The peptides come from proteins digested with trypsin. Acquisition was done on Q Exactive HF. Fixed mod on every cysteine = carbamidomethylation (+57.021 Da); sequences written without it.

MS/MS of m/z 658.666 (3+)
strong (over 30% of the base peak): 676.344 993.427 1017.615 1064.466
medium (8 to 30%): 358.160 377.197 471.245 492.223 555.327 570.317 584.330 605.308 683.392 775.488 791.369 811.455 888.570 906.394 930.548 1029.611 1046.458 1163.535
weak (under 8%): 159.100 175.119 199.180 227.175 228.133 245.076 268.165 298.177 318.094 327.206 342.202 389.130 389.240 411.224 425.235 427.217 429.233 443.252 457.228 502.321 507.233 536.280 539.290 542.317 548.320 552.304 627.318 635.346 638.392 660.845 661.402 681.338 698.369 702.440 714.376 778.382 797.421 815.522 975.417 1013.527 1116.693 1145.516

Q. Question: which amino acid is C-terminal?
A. Arginine, i.e. R.

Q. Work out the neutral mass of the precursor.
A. Computed: 1972.976 Da. Method: (m/z − 1.00728) × 3.

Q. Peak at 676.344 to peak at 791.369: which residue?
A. gap=115.025; residue=aspartate (D); residue mass=115.027

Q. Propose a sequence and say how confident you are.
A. ILDEIVQVASDDAIDMAR
How sure: 0.99
Other possibilities: none in contention

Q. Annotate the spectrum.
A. 993.427 [y9] | 1064.466 [y10] | 676.344 [y6] | 791.369 [y7] | 906.394 [y8] | 1163.535 [y11] | 605.308 [y5] | 492.223 [y4] | 471.245 [b4] | 377.197 [y3] | 584.330 [b5] | 811.455 [b7] | 1046.458 [y10-H2O] | 358.160 [int. LDE] | 683.392 [b6] | 457.228 [int. DEIV] | 1145.516 [y11-H2O] | 342.202 [b3] | 975.417 [y9-H2O] | 199.180 [a2] | 245.076 [int. DE] | 443.252 [a4] | 175.119 [y1] | 389.130 [int. ASDD] | 228.133 [int. VQ] | 227.175 [b2] | 318.094 [int. SDD]

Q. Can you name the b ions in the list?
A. b2, b3, b4, b5, b6 and b7.

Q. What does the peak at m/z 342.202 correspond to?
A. The ion b3 gives the peak at m/z 342.202; it corresponds to the first 3 residues (ILD), charge 1+.